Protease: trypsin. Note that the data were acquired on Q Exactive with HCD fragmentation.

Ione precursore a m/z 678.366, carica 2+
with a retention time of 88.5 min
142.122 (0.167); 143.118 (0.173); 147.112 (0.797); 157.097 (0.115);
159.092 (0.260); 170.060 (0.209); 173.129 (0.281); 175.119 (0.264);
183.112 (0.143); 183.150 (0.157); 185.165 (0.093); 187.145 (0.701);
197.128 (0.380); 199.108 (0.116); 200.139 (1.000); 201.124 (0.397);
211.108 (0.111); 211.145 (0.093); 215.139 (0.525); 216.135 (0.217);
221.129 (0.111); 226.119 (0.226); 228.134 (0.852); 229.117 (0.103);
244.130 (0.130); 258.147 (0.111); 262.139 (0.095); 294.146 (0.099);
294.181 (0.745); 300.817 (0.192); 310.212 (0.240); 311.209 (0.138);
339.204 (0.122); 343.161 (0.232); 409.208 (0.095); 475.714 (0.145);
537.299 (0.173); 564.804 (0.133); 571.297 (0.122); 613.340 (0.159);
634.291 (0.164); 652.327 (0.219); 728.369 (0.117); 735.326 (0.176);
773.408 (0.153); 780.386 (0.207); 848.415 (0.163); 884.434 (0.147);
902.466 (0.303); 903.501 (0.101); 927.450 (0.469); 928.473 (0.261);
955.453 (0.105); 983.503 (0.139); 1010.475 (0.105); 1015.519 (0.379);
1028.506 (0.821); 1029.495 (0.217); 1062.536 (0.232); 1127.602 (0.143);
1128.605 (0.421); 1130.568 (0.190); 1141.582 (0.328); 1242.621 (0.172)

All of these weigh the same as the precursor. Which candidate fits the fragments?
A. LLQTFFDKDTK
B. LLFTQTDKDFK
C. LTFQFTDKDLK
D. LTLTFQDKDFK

Answer: D
Matches among the b and y ions: 2 for A, 7 for B, 5 for C and 13 for D.

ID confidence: 0.99
Fragment matches: 147.11 = y(1); 294.18 = y(2); 409.21 = y(3); 537.30 = y(4); 652.33 = y(5); 780.39 = y(6); 927.45 = y(7); 1028.51 = y(8); 1141.58 = y(9); 571.30 = y(9)++; 1242.62 = y(10); 215.14 = b(2); 1062.54 = b(9); 1010.48 = y(8)-H2O; 197.13 = b(2)-H2O; 310.21 = b(3)-H2O; 187.15 = a(2)
Apparently also in the isolation window: LNDLEDALQQAK, charge 2, m/z 679.35; its peaks: 228.13 = b(2); 343.16 = b(3); 773.41 = y(7); 884.43 = b(8); 1130.57 = y(10)